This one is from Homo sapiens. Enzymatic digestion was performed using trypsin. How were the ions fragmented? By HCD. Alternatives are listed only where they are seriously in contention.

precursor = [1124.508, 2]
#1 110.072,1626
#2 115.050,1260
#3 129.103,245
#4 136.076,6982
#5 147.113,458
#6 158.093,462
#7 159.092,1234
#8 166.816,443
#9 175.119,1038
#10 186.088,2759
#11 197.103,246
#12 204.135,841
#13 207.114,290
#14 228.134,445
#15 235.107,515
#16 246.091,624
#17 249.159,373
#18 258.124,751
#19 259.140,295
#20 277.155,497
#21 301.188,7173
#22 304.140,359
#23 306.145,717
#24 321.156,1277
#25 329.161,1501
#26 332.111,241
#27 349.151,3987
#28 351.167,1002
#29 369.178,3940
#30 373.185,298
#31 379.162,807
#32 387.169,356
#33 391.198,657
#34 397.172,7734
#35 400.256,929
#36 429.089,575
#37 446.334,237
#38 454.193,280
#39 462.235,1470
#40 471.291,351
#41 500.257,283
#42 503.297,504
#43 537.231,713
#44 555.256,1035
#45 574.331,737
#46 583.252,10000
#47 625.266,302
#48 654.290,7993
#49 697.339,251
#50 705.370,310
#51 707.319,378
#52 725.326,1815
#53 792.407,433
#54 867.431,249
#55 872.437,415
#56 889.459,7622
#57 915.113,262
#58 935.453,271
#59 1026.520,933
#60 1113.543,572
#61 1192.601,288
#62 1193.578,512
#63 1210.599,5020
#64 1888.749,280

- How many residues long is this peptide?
  20 residues in total.

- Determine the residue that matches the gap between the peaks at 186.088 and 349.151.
  The residue mass of tyrosine (Y) is 163.063, which matches the gap of 163.063.

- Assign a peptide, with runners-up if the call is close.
  - [+43.0058]-AAYLNMSEDPSHPSMALNTR [99%]

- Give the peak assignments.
  889.459: y8, 136.076: immonium Y, 1210.599: y11, 349.151: b3, 186.088: b2, 110.072: immonium H, 462.235: b4, 321.156: a3, 115.050: b1, 175.119: y1, 1026.520: y9, 574.331: y5, 391.198: int(YLN), 246.091: int(NM), 1113.543: y10, 235.107: int(AY), 1193.578: y11-NH3, 503.297: y4, 277.155: int(YL), 158.093: a2, 228.134: int(LN), 792.407: y7, 872.437: y8-NH3, 707.319: b6, 249.159: int(YL-CO), 387.169: int(PSMA), 705.370: y6, 373.185: y3-NH3, 259.140: y2-NH3, 207.114: int(AY-CO), 1192.601: y11-H2O, 500.257: int(PSMAL), 332.111: int(SED)

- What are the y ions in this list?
  y1, y4, y5, y6, y7, y8, y9, y10 and y11.

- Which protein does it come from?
  Chromodomain-helicase-DNA-binding protein 4 (CHD4, Q14839), residues 1802 to 1821.

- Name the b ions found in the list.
  b1, b2, b3, b4 and b6.

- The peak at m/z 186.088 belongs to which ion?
  m/z 186.088 = b2; the first 2 residues (AA), charge 1+.